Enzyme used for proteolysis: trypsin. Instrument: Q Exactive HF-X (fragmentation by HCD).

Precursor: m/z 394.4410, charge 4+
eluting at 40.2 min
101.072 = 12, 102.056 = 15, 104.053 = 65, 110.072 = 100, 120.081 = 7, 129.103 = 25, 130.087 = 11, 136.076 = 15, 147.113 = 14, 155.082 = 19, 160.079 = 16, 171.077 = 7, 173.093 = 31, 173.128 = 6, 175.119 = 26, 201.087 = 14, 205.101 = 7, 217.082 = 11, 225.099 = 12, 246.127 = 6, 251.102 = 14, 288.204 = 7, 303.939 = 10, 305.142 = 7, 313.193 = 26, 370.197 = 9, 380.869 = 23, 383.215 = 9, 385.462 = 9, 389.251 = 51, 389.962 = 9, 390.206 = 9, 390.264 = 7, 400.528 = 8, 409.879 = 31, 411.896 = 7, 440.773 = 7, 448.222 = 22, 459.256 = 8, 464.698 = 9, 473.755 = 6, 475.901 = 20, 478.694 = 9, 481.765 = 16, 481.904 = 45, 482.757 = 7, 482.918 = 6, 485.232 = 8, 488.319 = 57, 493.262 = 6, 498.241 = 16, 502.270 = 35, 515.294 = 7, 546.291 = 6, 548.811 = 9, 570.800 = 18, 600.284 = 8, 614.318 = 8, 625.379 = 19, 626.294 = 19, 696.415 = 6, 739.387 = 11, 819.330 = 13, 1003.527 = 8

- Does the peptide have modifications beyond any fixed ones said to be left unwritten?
  The answer is no.

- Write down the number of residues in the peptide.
  Residue count: 14.

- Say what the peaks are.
  - 104.053: Imm-M
- 110.072: Imm-H
- 136.076: Imm-Y
- 175.119: y1
- 205.101: a2
- 217.082: int. TD
- 225.099: int. SH
- 251.102: int. SY
- 288.204: y2
- 313.193: y5^2+
- 380.869: y10^3+
- 389.251: y3
- 409.879: y11^3+
- 448.222: y12^3+
- 473.755: y8^2+
- 481.904: y13^3+
- 488.319: y4
- 493.262: y9-H2O^2+
- 502.270: y9^2+
- 570.800: y10^2+
- 614.318: y11^2+
- 625.379: y5
- 696.415: y6
- 1003.527: y9

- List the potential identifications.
  MTDSHGSYAHVTIR
Estimated probability: 0.99

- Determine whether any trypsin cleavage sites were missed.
  It has none.

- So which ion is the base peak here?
  The peak at m/z 110.072 is Imm-H: the immonium ion of histidine.

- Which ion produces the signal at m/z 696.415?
  The m/z 696.415 peak is y6, meaning the last 6 residues (AHVTIR), charge 1+.

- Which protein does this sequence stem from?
  von Willebrand factor A domain-containing protein 8 (Vwa8, Q8CC88), residues 381 to 394.